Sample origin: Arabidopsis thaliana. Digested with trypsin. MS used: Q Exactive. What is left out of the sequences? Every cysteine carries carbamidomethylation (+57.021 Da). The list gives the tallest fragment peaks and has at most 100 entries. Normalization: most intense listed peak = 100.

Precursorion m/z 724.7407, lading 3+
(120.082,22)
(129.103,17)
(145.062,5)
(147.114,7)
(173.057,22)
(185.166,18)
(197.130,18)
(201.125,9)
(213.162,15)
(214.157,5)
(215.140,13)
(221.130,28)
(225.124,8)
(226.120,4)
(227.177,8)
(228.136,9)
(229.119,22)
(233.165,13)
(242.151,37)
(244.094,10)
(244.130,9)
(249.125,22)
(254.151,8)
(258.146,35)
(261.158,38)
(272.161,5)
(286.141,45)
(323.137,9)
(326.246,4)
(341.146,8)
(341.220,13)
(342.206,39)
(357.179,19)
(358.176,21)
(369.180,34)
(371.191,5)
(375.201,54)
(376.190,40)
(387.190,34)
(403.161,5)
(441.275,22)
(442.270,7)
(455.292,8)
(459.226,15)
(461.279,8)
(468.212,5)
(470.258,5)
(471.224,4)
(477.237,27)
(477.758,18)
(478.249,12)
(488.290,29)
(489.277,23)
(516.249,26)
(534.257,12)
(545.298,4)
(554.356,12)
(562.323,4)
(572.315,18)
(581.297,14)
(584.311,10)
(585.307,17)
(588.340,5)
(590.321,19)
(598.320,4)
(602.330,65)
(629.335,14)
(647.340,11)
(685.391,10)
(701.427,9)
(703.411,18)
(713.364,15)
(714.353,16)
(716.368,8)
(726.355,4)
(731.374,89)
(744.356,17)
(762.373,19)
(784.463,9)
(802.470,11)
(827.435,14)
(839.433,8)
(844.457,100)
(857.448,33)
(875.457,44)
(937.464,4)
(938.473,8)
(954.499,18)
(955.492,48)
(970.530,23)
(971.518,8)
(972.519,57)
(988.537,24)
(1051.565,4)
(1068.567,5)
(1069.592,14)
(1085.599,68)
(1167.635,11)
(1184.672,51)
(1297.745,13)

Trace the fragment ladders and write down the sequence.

A neutral mass of 2171.200 Da follows from the precursor at m/z 724.7407 with charge 3+.

Beginning at water plus a proton (19.018), read the y ions from the C-terminus:
y1 147.114: +128.096 = K
y2 261.158: +114.044 = N
y3 375.201: +114.043 = N
y4 488.290: +113.089 = L/I
y5 602.330: +114.040 = N
y6 731.374: +129.044 = E
y7 844.457: +113.083 = L/I
y8 972.519: +128.062 = Q
y9 1085.599: +113.080 = L/I
y10 1184.672: +99.073 = V
y11 1297.745: +113.073 = L/I
Remainder from the last y ion to MH+: 874.46 = an unresolved gap

b ladder as read from the N-terminus, with a proton (1.007) as the base:
b2 173.057: +172.050 = a gap consistent with D + G
b3 286.141: +113.084 = L/I
b4 387.190: +101.049 = T
b5 534.257: +147.067 = F
b6 647.340: +113.083 = L/I
b7 762.373: +115.033 = D
b8 875.457: +113.084 = L/I
b9 988.537: +113.080 = L/I

These steps get as far as <172.050>LTFLDLLVLQLENLNNK, leaving the gaps open. I and L are not distinguished.

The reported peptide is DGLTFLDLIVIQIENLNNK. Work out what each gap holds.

DG weighs 172.048, for the gap of 172.050.
Calculated mass 2171.184 Da; observed 2171.200 Da.

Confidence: firm
Peak labels:
y1 147.114
y2 261.158
y3 375.201
y4 488.290
y5 602.330
y6 731.374
y7 844.457
y8 972.519
y9 1085.599
y10 1184.672
y11 1297.745
b2 173.057
b3 286.141
b4 387.190
b5 534.257
b6 647.340
b7 762.373
b8 875.457
b9 988.537
y1-H2O 129.103
y2-NH3 244.130
y3-NH3 358.176
y5-NH3 585.307
y6-H2O 713.364
y6-NH3 714.353
y7-NH3 827.435
y8-H2O 954.499
y8-NH3 955.492
y8-H2O++ 477.758
y8-NH3++ 478.249
y9-NH3 1068.567
y10-NH3 1167.635
b4-H2O 369.180
b5-H2O 516.249
b6-H2O 629.335
b7-H2O 744.356
b8-H2O 857.448
b9-H2O 970.530
b10-H2O 1069.592
a2 145.062
a3 258.146
IV-CO internal 185.166
LT-H2O internal 197.130
LD-CO internal 201.125
IV internal 213.162
IQ-CO internal 214.157
LT internal 215.140
TF-CO internal 221.130
LI internal 227.177
NL internal 228.136
LD internal 229.119
IQ internal 242.151
EN internal 244.094
TF internal 249.125
GLT-H2O internal 254.151
GLT internal 272.161
LIV internal 326.246
VIQ internal 341.220
LDL internal 342.206
IEN internal 357.179
FLD internal 376.190
DLIV internal 441.275
LDLI internal 455.292
ENLN internal 471.224
TFLD internal 477.237
FLDL internal 489.277
imm(F) 120.082